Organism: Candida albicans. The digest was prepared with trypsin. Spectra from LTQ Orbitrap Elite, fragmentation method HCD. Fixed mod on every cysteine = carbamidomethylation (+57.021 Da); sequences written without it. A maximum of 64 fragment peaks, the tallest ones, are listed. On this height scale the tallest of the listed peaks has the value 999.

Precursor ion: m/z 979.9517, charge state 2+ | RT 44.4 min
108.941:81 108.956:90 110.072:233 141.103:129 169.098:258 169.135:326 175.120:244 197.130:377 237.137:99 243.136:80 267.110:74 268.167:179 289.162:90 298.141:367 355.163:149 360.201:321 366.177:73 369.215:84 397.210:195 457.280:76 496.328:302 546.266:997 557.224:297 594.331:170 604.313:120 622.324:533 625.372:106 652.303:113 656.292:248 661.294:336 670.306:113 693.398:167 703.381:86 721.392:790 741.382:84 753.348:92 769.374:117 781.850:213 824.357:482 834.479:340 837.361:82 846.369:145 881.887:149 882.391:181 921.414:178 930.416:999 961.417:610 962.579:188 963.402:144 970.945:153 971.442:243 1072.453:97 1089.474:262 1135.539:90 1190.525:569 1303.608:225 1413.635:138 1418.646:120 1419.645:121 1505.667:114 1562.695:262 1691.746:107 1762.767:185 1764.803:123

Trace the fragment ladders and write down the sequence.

The precursor ion (m/z 979.9517, charge 2+) has a neutral mass of 1957.889 Da.

y ions in order from the C-terminus, measured from water plus a proton (19.018):
y1 175.120: +156.102 = R
y2 289.162: +114.042 = N
y3 360.201: +71.039 = A
y? 546.266: +186.065 = a gap (could be W, or A + D, or E + G, in either order)
y? 661.294: +115.028 = D
y? 824.357: +163.063 = Y
y? 961.417: +137.060 = H
y? 1089.474: +128.057 = Q
y? 1190.525: +101.051 = T
y? 1303.608: +113.083 = L/I
y? 1418.646: +115.038 = D
y? 1505.667: +87.021 = S
y? 1562.695: +57.028 = G
y? 1691.746: +129.051 = E
y? 1762.767: +71.021 = A
Last y -> MH+ (whole peptide): 196.13 = a gap (could be P + V, in either order)

For the b series, read from the N-terminus and start from a proton (1.007):
b2 197.130: +196.123 = a gap (could be P + V, in either order)
b3 268.167: +71.037 = A
b4 397.210: +129.043 = E
b? 656.292: +259.082 = a gap (could be C(+57.02) + V, or M + Q, in either order)
b? 769.374: +113.082 = L/I
b? 1135.539: +366.165 = a stretch of undetermined residues
b? 1413.635: +278.096 = a gap (could be D + Y, or F + M, in either order)

Putting the steps together: [196.123]AEGSDLTQHYD[186.065]ANR. This is not a full sequence. Mass does not tell L from I, so L stands for either.

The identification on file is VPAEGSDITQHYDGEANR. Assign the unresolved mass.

196.123 Da is VP, whose residues add up to 196.121.
186.065 Da is GE, whose residues add up to 186.064.
Calculated mass 1957.877 Da; observed 1957.889 Da.

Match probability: 99%
Explained peaks: {"110.072": "immonium H", "141.103": "int(PA-28)", "169.098": "int(PA)", "169.135": "a2", "175.120": "y1", "197.130": "b2", "268.167": "b3", "289.162": "y2", "298.141": "int(PAE)", "355.163": "int(PAEG)", "360.201": "y3", "369.215": "a4", "397.210": "b4", "546.266": "y5", "557.224": "int(PAEGSD)", "652.303": "y11(2+)", "656.292": "b7", "661.294": "y6", "741.382": "a8", "769.374": "b8", "781.850": "y14(2+)", "824.357": "y7", "837.361": "y15-18(2+)", "846.369": "y15(2+)", "881.887": "y16(2+)", "882.391": "y16(2+) isotope", "921.414": "y17-18(2+)", "930.416": "y17(2+)", "961.417": "y8", "970.945": "precursor-18(2+)", "971.442": "precursor-17(2+)", "1072.453": "y9-17", "1089.474": "y9", "1135.539": "b11", "1190.525": "y10", "1303.608": "y11", "1413.635": "b13", "1418.646": "y12", "1419.645": "y12 isotope", "1505.667": "y13", "1562.695": "y14", "1691.746": "y15", "1762.767": "y16"}